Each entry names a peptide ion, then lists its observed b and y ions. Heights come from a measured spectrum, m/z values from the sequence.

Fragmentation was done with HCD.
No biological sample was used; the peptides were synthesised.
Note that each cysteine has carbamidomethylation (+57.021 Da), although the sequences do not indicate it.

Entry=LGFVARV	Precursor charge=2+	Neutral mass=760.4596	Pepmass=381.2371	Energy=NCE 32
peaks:
171.1128   11 [b2], 274.1874   3 [y2], 318.1812   3 [b3], 345.2245   44 [y3], 444.2929   42 [y4], 591.3613   32 [y5], 648.3828   100 [y6]

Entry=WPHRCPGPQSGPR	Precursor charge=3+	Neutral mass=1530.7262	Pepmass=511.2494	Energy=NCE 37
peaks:
175.1190   26 [y1], 272.1717   6 [y2], 321.1719   12 [y6²⁺], 329.1932   9 [y3], 398.2090   6 [y8²⁺], 416.2252   29 [y4], 417.6950   3 [b6²⁺], 478.2244   3 [y9²⁺],
544.2838   18 [y5], 556.2749   43 [y10²⁺], 624.8044   69 [y11²⁺], 641.3365   32 [y6], 673.3307   100 [y12²⁺], 698.3580   11 [y7], 795.4108   27 [y8], 891.4042   3 [b7],
955.4414   16 [y9]

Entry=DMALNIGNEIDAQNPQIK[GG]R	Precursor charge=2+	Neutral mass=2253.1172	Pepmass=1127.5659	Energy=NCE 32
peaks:
175.1190   19 [y1], 247.0747   47 [b2], 318.1118   88 [b3], 417.2568   23 [y2], 431.1959   22 [b4], 530.3409   13 [y3], 545.2388   27 [b5], 658.3229   19 [b6],
755.4523   93 [y5], 855.4501   5 [y14²⁺], 869.4952   46 [y6], 958.4299   7 [b9], 997.5538   28 [y7], 1068.5908   69 [y8], 1183.6178   79 [y9], 1296.7019   45 [y10],
1425.7445   23 [y11], 1539.7874   23 [y12], 1596.8088   100 [y13], 1709.8929   21 [y14], 1823.9358   17 [y15]

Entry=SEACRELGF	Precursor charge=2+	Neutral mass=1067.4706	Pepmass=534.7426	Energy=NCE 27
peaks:
166.0863   36 [y1], 217.0819   52 [b2], 223.1077   46 [y2], 288.1190   7 [b3], 336.1918   4 [y3], 367.1503   4 [b6²⁺], 423.6924   3 [b7²⁺], 426.7053   10 [y7²⁺],
452.2031   4 [b8²⁺], 604.2508   3 [b5], 621.3355   10 [y5], 733.2933   15 [b6], 781.3661   26 [y6], 846.3774   53 [b7], 852.4033   100 [y7], 903.3989   29 [b8],
981.4459   2 [y8]